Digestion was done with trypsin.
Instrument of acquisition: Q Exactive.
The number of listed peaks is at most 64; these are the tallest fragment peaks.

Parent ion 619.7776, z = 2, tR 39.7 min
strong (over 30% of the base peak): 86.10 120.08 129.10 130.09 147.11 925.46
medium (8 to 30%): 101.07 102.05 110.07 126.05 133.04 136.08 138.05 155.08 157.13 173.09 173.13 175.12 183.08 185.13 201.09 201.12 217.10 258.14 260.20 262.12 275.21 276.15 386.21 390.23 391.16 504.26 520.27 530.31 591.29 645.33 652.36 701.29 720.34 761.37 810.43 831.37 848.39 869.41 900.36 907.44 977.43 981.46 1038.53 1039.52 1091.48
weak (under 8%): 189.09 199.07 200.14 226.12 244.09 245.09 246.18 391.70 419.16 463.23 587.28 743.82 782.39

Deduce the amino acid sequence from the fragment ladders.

Precursor m/z 619.7776, charge 2+, neutral mass 1237.541 Da.

y-ion ladder, read starting at the C-terminus, from H2O plus a proton (19.018):
y1 147.11: +128.09 = K
y2 276.15: +129.04 = E
y4 504.26: +228.11 = a gap (could be D + L/I, or E + V, or M + P, in either order)
y5 591.29: +87.03 = S
y6 720.34: +129.05 = E
y7 848.39: +128.05 = Q
y8 977.43: +129.04 = E
y9 1091.48: +114.05 = N
Remaining mass between the last y ion and MH+: 147.07 = F

In the b series, reading runs from the N-terminus and begins at a proton (1.007):
b2 262.12: +261.11 = a gap (could be F + N, in either order)
b3 391.16: +129.04 = E

The steps fix FNEQES{228.11}EK, where a mass stands for residues that they leave open.

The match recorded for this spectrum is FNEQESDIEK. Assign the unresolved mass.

DI weighs 228.111, for the gap of 228.11.
The whole peptide comes to 1237.546 Da, against 1237.541 measured.

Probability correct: 0.99
Fragment matches: 120.08 (immonium F), 86.10 (immonium L/I), 129.10 (y1-H2O), 147.11 (y1), 130.09 (y1-NH3), 258.14 (y2-H2O), 720.34 (y6), 977.43 (y8), 591.29 (y5), 102.05 (immonium E), 262.12 (b2), 848.39 (y7), 101.07 (immonium Q), 276.15 (y2), 504.26 (y4), 831.37 (y7-NH3), 1091.48 (y9), 391.16 (b3), 245.09 (b2-NH3)